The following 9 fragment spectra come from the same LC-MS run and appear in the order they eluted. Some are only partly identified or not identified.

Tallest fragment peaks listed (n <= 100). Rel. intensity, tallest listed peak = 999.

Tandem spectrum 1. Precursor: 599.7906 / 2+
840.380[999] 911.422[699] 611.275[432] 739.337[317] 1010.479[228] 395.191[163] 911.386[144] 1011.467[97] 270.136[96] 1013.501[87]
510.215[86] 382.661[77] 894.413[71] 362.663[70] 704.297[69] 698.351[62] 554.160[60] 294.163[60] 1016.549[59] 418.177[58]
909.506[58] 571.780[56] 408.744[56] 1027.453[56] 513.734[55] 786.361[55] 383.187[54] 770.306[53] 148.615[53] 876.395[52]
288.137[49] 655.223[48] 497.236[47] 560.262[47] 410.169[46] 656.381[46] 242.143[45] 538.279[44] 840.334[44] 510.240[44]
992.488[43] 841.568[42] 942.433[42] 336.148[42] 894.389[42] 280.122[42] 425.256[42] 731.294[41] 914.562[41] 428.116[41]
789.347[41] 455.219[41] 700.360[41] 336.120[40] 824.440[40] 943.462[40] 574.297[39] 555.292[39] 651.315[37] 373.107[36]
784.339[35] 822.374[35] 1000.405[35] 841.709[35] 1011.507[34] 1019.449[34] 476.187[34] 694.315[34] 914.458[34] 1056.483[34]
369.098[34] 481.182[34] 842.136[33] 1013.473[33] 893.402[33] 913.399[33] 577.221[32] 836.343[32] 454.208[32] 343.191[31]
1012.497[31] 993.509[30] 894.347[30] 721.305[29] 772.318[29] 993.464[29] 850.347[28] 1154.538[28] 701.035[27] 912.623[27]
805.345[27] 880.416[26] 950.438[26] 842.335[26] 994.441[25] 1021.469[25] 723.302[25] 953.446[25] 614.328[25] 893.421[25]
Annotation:
- 510.240: y3
- 611.275: y4
- 739.337: y5
- 840.380: y6
- 911.422: y7
- 1010.479: y8
- 822.374: y6-H2O
- 893.402: y7-H2O
- 894.389: y7-NH3
- 992.488: y8-H2O
- 993.464: y8-NH3
- 497.236: y8-NH3^2
- 336.120: int. D[Carbamidomethyl]Y
Plausible peptides:
  STVATQTD[Carbamidomethyl]YR [60%]

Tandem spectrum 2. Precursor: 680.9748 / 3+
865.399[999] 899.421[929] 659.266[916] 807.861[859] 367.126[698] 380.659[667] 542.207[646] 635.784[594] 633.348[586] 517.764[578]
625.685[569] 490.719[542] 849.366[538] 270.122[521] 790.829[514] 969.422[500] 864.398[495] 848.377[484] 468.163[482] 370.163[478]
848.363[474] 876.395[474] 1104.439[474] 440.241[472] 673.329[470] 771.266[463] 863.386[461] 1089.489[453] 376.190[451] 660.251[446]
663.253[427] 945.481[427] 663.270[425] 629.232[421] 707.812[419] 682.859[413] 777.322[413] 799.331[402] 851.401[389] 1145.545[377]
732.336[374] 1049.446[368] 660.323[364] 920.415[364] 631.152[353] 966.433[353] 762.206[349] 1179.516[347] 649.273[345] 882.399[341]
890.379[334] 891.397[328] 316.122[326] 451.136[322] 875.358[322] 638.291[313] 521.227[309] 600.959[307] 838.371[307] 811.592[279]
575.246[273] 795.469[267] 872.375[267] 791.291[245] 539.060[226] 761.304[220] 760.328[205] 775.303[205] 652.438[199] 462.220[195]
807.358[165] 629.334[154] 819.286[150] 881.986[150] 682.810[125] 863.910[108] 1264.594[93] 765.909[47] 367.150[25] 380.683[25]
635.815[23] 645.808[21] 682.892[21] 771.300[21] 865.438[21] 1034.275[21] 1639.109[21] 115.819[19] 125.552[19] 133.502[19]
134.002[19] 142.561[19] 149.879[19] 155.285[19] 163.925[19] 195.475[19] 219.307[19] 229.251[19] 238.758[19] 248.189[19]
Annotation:
- 649.273: y5
- 777.322: y6
- 848.363: y7
- 575.246: y10^2
- 707.812: y12^2
- 807.358: y14^2
- 863.910: y15^2
- 899.421: y16^2
- 1264.594: b12
- 380.659: y6-NH3^2
Plausible peptides:
  NEAIQAAH[Carbamidomethyl]DSVAQEGQC[Carbamidomethyl]R [25%]
  NEAIQAAHD[Carbamidomethyl]SVAQEGQC[Carbamidomethyl]R [10%]
These differ only in where the modification sits.

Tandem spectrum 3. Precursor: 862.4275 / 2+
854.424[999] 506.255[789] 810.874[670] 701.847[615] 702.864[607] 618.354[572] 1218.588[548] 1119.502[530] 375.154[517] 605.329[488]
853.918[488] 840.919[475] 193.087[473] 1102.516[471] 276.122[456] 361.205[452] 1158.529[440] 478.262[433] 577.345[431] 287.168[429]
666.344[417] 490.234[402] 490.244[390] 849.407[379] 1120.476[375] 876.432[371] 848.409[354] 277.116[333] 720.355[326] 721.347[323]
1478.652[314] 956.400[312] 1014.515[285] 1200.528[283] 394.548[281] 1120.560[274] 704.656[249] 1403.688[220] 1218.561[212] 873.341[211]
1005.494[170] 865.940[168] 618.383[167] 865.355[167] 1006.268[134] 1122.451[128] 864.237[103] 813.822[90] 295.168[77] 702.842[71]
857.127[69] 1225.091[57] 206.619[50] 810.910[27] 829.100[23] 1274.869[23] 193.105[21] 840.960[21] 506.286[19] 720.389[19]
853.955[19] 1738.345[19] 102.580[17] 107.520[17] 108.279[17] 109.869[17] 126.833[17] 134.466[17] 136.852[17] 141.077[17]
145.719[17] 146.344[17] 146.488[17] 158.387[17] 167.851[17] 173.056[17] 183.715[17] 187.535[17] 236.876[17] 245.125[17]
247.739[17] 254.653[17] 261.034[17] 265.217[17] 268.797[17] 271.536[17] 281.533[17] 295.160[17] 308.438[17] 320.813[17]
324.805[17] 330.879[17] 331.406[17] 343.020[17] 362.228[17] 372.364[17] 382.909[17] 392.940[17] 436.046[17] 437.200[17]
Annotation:
- 361.205: y3
- 490.244: y4
- 618.354: y5
- 876.432: y7
- 1119.502: y9
- 1218.588: y10
- 666.344: y11^2
- 701.847: y12^2
- 506.255: b4
- 605.329: b5
- 720.355: b6
- 848.409: b7
- 1478.652: b12
- 478.262: a4
- 853.918: precursor-NH3^2
- 849.407: b7 13C
- 854.424: precursor-NH3^2 13C
Plausible peptides:
  [Carbamidomethyl]-YTALVDQEEKEDVK [45%]

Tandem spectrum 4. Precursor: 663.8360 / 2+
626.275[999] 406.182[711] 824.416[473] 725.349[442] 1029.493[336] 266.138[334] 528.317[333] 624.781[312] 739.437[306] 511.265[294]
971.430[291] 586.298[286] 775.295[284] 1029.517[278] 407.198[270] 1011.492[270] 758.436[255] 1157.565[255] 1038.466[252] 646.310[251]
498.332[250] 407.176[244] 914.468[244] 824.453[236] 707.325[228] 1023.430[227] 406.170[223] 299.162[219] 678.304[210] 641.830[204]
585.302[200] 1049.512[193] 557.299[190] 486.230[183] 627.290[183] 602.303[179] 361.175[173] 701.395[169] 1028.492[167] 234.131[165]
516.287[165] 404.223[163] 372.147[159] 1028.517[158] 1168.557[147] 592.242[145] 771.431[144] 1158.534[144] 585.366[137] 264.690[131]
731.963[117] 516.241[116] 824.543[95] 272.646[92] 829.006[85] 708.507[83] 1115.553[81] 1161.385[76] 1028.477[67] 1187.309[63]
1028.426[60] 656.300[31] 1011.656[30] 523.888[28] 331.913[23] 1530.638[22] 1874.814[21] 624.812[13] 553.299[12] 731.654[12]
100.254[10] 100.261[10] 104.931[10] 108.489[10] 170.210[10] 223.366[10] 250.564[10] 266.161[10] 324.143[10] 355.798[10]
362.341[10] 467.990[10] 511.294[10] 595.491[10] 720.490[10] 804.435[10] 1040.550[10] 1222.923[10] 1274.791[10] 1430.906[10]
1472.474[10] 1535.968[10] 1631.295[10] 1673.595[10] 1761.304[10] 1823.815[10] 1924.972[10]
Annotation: none made
Plausible peptides: unassigned

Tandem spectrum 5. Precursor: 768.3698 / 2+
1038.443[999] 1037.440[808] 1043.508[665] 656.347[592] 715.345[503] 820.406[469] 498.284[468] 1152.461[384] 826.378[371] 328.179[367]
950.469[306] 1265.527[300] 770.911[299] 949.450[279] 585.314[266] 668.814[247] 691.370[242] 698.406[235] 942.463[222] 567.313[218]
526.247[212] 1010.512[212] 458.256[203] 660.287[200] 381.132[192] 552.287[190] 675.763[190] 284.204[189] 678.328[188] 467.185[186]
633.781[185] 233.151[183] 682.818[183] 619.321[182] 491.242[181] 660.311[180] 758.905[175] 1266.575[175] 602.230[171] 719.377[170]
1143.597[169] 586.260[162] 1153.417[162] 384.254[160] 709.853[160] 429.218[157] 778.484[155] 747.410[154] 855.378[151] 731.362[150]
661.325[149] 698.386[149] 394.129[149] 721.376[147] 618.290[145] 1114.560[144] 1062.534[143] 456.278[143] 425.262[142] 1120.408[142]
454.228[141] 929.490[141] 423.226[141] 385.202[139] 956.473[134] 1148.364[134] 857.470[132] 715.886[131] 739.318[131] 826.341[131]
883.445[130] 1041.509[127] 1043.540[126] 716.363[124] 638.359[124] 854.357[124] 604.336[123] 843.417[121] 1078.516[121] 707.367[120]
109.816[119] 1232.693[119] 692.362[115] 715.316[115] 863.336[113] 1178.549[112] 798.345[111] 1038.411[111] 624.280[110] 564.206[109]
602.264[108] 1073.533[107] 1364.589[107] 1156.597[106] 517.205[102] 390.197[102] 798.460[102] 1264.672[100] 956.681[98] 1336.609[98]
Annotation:
- 739.318: y6
- 1037.440: y9
- 1152.461: y10
- 682.818: y12^2
- 498.284: b5
- 1114.560: b11
- 624.280: y11-H2O^2
- 1038.443: y9 13C
Plausible peptides:
  AVVLDPSNGFNMDR via the M+1 peak [40%]

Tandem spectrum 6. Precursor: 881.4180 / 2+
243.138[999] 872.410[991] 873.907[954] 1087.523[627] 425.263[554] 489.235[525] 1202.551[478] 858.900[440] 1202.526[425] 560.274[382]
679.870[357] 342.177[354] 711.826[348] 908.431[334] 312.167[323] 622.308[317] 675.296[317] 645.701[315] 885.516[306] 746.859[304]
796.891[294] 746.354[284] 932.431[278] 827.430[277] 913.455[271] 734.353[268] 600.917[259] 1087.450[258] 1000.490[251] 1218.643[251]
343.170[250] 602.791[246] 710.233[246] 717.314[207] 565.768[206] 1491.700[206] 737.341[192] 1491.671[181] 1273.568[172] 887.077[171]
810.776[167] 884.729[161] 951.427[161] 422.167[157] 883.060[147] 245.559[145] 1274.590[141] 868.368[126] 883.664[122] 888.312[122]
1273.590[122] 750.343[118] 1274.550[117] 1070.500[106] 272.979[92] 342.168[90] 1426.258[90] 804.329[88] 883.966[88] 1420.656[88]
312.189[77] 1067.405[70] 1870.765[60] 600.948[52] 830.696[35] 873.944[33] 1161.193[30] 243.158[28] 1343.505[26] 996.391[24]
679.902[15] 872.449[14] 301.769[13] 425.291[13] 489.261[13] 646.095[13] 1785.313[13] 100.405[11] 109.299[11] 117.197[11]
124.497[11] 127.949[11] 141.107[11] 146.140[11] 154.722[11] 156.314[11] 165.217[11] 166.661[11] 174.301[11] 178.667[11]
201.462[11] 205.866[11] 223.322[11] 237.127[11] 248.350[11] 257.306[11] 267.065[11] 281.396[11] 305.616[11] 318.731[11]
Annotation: none made
Plausible peptides: no confident match

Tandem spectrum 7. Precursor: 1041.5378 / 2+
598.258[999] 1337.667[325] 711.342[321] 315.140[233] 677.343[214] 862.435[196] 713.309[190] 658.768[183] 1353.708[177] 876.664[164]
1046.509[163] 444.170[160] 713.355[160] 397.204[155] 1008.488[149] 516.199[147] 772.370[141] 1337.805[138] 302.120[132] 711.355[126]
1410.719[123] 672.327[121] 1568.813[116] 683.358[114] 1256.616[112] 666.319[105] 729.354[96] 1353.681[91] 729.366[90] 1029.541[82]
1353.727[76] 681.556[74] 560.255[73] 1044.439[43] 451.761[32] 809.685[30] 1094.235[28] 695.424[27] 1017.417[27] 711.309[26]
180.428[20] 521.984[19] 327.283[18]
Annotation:
- 1046.509: y9
- 1353.708: y12
- 315.140: b2
- 729.354: b6
- 598.258: b5-H2O
- 711.342: b6-H2O
Plausible peptides:
  [Carbamidomethyl]-AWEATLPPLNDSVQAEKR [40%]

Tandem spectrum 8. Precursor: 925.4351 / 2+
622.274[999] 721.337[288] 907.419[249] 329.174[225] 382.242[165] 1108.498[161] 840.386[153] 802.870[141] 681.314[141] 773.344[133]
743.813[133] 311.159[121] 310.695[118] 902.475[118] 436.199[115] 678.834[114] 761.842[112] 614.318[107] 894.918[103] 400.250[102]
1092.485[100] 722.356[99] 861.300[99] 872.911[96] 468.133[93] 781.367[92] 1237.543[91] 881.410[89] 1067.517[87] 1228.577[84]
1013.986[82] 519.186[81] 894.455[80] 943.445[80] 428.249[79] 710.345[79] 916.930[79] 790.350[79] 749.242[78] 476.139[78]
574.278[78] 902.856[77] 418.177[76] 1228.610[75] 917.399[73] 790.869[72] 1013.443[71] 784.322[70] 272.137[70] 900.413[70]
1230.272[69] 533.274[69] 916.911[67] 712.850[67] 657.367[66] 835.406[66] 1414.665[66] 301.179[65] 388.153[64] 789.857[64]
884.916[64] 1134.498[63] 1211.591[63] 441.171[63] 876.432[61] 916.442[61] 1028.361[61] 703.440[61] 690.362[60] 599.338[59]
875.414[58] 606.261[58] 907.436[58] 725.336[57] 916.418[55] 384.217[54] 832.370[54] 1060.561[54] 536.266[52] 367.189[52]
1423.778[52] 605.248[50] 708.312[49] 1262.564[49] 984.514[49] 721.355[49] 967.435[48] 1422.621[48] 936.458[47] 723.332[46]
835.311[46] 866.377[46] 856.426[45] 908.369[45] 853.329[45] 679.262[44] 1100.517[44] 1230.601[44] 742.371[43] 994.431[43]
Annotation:
- 436.199: y3
- 622.274: y4
- 721.337: y5
- 907.419: y6
- 1108.498: y8
- 1422.621: y11
- 840.386: y14^2
- 428.249: b4
- 614.318: b6
- 742.371: b7
- 856.426: b8
- 943.445: b9
- 1228.610: b11
- 1414.665: b12
- 605.248: y4-NH3
- 802.870: y13-H2O^2
- 725.336: b7-NH3
- 1211.591: b11-NH3
- 916.442: precursor-H2O^2
- 916.930: precursor-NH3^2
Plausible peptides:
  [Carbamidomethyl]-LGTVGEQNSWVWTC[Carbamidomethyl]R [70%]

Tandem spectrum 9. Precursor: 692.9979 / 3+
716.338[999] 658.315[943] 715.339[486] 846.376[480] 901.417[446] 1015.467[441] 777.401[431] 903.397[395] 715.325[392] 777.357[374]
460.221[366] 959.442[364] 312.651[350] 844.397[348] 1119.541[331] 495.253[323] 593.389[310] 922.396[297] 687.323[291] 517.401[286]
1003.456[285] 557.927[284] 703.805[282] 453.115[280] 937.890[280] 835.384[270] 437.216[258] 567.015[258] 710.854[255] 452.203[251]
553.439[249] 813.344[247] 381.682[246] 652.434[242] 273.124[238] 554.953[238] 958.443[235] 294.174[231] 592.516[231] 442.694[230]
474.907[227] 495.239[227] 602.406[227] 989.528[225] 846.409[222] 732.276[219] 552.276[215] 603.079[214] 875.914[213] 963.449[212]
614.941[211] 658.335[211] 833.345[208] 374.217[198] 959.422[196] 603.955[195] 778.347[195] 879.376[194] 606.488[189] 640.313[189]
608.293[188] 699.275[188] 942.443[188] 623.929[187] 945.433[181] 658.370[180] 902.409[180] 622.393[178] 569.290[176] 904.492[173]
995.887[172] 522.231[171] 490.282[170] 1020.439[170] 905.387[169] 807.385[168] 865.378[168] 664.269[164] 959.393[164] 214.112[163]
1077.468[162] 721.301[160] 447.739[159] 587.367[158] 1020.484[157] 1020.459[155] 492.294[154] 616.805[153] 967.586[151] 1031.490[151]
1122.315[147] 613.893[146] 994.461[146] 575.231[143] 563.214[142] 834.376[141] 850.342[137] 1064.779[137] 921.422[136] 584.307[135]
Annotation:
- 495.253: y4
- 658.315: y5
- 844.397: y6
- 958.443: y7
- 721.301: b5
- 834.376: b6
- 921.422: b7
- 1020.484: b8
- 1119.541: b9
- 835.384: b13^2
- 640.313: y5-H2O
- 846.409: y14-H2O^2
- 903.397: b7-H2O
- 452.203: b7-H2O^2
- 608.293: b10-H2O^2
- 687.323: precursor-NH3^3
Plausible peptides:
  [Carbamidomethyl]-FYDHTLSVVNWYSNFK [40%]
  FYDH[Carbamidomethyl]TLSVVNWYSNFK [10%]
These differ only in where the modification sits.

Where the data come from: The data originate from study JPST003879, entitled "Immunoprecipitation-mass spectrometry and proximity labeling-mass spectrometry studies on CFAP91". The biological source of the sample is Mus musculus. Protease used: trypsin.